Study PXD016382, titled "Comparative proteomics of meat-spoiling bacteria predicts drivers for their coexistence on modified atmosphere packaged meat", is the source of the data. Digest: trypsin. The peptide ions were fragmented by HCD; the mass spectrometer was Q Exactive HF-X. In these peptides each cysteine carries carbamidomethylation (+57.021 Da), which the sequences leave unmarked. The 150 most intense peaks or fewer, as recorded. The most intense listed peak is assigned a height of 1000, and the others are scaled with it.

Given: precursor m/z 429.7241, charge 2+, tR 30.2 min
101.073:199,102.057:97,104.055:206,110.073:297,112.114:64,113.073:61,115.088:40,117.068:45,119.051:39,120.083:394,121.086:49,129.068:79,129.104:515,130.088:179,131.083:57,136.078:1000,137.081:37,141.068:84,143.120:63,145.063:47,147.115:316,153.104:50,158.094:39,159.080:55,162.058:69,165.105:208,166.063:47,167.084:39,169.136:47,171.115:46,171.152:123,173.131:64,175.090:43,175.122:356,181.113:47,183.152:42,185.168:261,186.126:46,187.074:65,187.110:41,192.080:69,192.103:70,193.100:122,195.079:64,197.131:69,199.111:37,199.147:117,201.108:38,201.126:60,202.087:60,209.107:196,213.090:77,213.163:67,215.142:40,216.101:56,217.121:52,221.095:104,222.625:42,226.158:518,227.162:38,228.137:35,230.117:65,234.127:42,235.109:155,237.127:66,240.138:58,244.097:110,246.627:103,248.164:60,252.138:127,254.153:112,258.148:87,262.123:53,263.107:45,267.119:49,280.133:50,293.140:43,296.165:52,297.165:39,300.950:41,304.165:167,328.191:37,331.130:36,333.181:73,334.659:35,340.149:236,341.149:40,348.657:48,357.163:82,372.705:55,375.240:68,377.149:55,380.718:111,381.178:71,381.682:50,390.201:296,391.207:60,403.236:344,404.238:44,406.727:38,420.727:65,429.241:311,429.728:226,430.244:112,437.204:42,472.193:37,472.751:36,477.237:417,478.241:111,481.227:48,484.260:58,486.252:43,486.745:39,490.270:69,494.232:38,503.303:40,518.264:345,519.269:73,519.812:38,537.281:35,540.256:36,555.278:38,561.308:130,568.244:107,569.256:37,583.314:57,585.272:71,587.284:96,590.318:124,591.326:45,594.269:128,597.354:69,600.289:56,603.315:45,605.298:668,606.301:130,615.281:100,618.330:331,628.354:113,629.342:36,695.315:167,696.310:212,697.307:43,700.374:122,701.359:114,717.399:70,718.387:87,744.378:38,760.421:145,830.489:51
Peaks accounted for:
y5: 605.298
a3: 226.158
y1: 175.122
y4: 518.264
y3: 403.236
parent²⁺: 429.728
y2: 304.165
y5 isotope: 606.301
y6-H2O: 700.374
y6-NH3: 701.359
b3: 254.153
E immonium: 102.057
y5-H2O: 587.284
y6: 718.387
b2: 141.068
y4 isotope: 519.269
a2: 113.073
y3 isotope: 404.238
y1-NH3: 158.094
a3 isotope: 227.162
Candidate peptides:
#1 GT[Dehydrated]LSDVER 70%
#2 GTLS[Dehydrated]DVER 5%
The peaks do not settle the modification site.